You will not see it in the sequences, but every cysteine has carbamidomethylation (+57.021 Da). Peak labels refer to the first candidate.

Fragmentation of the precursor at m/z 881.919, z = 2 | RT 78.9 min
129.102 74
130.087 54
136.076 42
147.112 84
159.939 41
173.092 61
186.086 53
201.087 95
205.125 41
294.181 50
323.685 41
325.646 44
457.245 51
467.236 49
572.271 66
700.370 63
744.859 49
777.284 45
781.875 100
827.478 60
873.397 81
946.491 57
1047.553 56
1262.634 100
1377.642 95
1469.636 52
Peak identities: {"y1-H2O": 129.102, "y1-NH3": 130.087, "immonium Y": 136.076, "y1": 147.112, "a2": 173.092, "int(GQ)": 186.086, "b2": 201.087, "y2": 294.181, "y3": 457.245, "y4": 572.271, "y5": 700.370, "y12-NH3^2+": 744.859, "y13^2+": 781.875, "precursor-NH3^2+": 873.397, "y7": 946.491, "y8": 1047.553, "y10": 1262.634, "y11": 1377.642, "b13": 1469.636}
Proposed sequence: AEGQDTNTFVKDYFK
ID confidence: firm
Modifications: none; Formula: C79H115N19O27; Share of listed intensity explained: 80%; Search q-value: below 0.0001; Protein: Oxidoreductase (BATR1942_14520, A0ABM5M0Z2)

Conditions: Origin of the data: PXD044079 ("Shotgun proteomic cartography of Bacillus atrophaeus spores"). Organism(s): Bacillus atrophaeus ATCC 9372. Recorded for this sample: strain: ATCC 9372; material: spores; extract: SDS-PAGE single band, trypsin digest. Digestion was done with trypsin. Spectra were acquired on Q Exactive HF.